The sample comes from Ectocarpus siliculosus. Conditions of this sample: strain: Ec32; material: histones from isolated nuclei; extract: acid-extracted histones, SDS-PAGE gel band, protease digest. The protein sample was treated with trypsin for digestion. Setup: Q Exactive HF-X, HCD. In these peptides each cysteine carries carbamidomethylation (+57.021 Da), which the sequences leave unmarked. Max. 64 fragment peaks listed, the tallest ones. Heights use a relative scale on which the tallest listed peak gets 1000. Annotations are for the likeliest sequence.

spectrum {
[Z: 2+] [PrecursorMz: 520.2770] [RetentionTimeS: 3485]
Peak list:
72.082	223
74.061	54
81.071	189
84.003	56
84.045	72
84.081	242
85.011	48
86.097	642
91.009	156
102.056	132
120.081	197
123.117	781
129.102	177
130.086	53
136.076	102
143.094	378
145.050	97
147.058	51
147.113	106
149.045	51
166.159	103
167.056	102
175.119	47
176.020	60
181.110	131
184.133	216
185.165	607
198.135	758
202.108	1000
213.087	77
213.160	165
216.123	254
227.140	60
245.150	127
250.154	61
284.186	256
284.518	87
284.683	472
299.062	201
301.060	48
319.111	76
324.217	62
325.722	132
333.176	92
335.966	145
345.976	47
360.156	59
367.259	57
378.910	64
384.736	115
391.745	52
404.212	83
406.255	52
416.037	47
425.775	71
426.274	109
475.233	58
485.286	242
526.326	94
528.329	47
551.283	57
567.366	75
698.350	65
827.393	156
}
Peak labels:
ion	m/z
immonium V	72.082
immonium E-18	84.045
immonium K-17	84.081
immonium L/I	86.097
immonium E	102.056
immonium F	120.081
y1-18	129.102
y1-17	130.086
y1	147.113
a2	185.165
b2	213.160
y3	333.176
y4	404.212
y5	551.283
y6	698.350
y7	827.393
Top candidate: VIEFFAGEK, confident
Mods: none; Calculated monoisotopic mass: 1038.5386 Da; Intensity explained: 29%; Bonds covered: 6 of 8; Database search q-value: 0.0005; Source protein: Haloacid dehalogenase-like hydrolase (Esi_0100_0020, D8LC90); Location: 290-298; Taxon: Ectocarpus siliculosus; Observed mass: 1038.539 Da; Stretches of unproven order: V1-I2, G7-E8